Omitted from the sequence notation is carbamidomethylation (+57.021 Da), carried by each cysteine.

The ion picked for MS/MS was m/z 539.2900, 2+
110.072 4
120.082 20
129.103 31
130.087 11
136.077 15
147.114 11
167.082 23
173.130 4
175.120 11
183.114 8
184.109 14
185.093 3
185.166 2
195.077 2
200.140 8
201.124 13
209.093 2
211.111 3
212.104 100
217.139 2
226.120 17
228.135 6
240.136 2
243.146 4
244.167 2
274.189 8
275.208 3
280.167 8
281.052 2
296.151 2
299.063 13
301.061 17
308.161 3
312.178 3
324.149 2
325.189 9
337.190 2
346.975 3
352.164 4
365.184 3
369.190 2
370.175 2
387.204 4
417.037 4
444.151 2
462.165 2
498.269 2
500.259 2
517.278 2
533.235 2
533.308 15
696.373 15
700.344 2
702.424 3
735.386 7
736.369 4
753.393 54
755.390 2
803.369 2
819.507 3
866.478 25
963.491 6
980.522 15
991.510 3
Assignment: PNIGYGSNKK (prob. 0.99)
Modifications: none | Molecular formula: C47H76N14O15 | Precursor error: +3.7 ppm | Backbone bonds with an ion: 7 of 9 | Residues the ladder does not order: G6-N8
Annotation: 212.104 = b2; 753.393 = y7; 129.103 = y1-H2O; 866.478 = y8; 696.373 = y6; 136.077 = imm(Y); 533.308 = y5; 980.522 = y9; 184.109 = a2; 130.087 = y1-NH3; 147.114 = y1; 325.189 = b3; 200.140 = internal-NI-CO; 735.386 = y7-H2O; 228.135 = internal-NI; 963.491 = y9-NH3; 736.369 = y7-NH3; 387.204 = internal-GSNK; 243.146 = internal-NK; 308.161 = b3-NH3; 275.208 = y2; 365.184 = b4-NH3; 803.369 = b8; 195.077 = b2-NH3

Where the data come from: Sample source (organism): Homo sapiens. Ions fragmented via HCD.